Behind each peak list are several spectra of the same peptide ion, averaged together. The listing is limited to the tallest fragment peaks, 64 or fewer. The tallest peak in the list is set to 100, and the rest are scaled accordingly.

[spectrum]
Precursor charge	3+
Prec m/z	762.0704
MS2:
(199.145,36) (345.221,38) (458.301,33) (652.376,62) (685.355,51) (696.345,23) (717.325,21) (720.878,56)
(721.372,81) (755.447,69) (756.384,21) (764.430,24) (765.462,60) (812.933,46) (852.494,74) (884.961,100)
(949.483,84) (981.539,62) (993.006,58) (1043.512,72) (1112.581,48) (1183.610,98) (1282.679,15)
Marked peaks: 199.145 (b2); 345.221 (y3); 458.301 (y4); 652.376 (y6); 685.355 (y13²⁺); 720.878 (y14²⁺); 721.372 (y14²⁺ 13C); 756.384 (precursor-NH3³⁺); 765.462 (y7); 812.933 (y16²⁺); 852.494 (y8); 884.961 (y18²⁺); 949.483 (y19²⁺); 981.539 (y9); 993.006 (y20²⁺); 1043.512 (y21²⁺); 1112.581 (y10); 1183.610 (y11); 1282.679 (y12)
Candidate peptides:
- VVTSEGSALASVAMESLGHIGLR (confidence 99%)
Molecular formula: C97H166N28O33S
Share of listed intensity explained: 89%
Backbone bonds with an ion: 16 of 22
Order taken from the database: G6-S7, A8-L9, G18-H19, G21-R23

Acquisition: The sample derives from Zea mays. Precursor fragmentation: CID.